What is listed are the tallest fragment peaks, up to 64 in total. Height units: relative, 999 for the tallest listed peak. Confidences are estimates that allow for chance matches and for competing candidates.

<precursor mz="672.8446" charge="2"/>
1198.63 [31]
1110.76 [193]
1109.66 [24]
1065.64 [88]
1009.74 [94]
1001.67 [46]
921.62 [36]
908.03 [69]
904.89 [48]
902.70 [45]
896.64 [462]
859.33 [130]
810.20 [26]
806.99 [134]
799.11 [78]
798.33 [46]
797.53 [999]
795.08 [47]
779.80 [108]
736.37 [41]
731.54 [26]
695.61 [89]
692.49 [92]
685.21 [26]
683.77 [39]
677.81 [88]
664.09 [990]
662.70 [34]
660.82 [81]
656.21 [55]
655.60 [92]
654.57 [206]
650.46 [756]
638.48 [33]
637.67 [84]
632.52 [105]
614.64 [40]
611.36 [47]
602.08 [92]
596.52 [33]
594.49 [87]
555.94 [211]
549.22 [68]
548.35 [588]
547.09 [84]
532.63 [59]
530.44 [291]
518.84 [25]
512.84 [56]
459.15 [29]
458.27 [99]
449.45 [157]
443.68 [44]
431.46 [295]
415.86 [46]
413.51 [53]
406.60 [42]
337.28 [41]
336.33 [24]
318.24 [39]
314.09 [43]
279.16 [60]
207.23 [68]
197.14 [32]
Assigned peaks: y2 = 337.28; y5 = 650.46; y6 = 797.53; y7 = 896.64; y8 = 1009.74; y9 = 1110.76; y9^2 = 555.94; b3 = 336.33; b4 = 449.45; b5 = 548.35; b6 = 695.61; b8 = 921.62; b10 = 1198.63; y5-H2O = 632.52; y9-H2O^2 = 547.09; b3-H2O = 318.24; b4-H2O = 431.46; b5-H2O = 530.44; a2 = 207.23; precursor-H2O^2 = 664.09; b5 13C = 549.22; y6 13C = 798.33
Assignment: SFTLVFPESW[+3.9949]K
Chance of being right: 90%
Formula: C65H93N13O18; Calculated mass: 1343.6762 Da; Precursor error: -1.1 ppm; Intensity explained: 68%; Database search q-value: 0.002; Neutral mass: 1343.675 Da; Order not fixed by the main ion series: S1-F2, P7-E8

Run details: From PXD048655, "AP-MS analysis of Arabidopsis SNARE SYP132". Sample species: Arabidopsis thaliana. Sample details: material: plasma membrane fraction, GFP-trap co-immunoprecipitate. The sample was digested using trypsin. Mass spectrometer LTQ Orbitrap Elite, fragmentation CID. Fragments were measured at unit resolution, so match them within 0.5 m/z.